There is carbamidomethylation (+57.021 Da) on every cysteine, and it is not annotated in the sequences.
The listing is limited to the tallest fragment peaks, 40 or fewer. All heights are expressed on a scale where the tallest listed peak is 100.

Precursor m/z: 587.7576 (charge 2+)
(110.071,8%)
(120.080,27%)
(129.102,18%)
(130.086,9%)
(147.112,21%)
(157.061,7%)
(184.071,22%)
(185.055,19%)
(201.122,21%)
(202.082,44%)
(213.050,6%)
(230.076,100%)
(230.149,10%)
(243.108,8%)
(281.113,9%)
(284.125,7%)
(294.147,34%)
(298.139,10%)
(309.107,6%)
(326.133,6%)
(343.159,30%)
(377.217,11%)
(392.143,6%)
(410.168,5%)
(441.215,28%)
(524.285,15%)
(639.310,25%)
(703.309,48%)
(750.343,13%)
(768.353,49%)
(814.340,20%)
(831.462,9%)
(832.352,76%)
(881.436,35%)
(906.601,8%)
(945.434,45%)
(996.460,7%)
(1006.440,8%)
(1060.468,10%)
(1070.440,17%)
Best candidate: NDLEDFFM(ox)K 0.99
Calculated monoisotopic mass: 1173.5012 Da
Share of listed intensity explained: 80%
From protein: UDP-glucuronosyltransferase 2B17 (UGT2B17, O75795)
Residues: 84-92
Observed mass: 1173.501 Da
Residues the ladder does not order: D5-F6
Peak identities: 120.080 F immonium, 129.102 y1-H2O, 130.086 y1-NH3, 147.112 y1, 202.082 a2, 213.050 b2-NH3, 230.076 b2, 230.149 y2-CH4SO, 294.147 y2, 326.133 b3-NH3, 343.159 b3, 377.217 y3-CH4SO, 392.143 EDF internal, 410.168 DFF internal, 441.215 y3, 524.285 y4-CH4SO, 639.310 y5-CH4SO, 703.309 y5, 768.353 y6-CH4SO, 814.340 y6-H2O, 832.352 y6, 881.436 y7-CH4SO, 945.434 y7, 996.460 y8-CH4SO, 1060.468 y8

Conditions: Sample species: Homo sapiens. Proteolysis was carried out with trypsin. These are HCD spectra.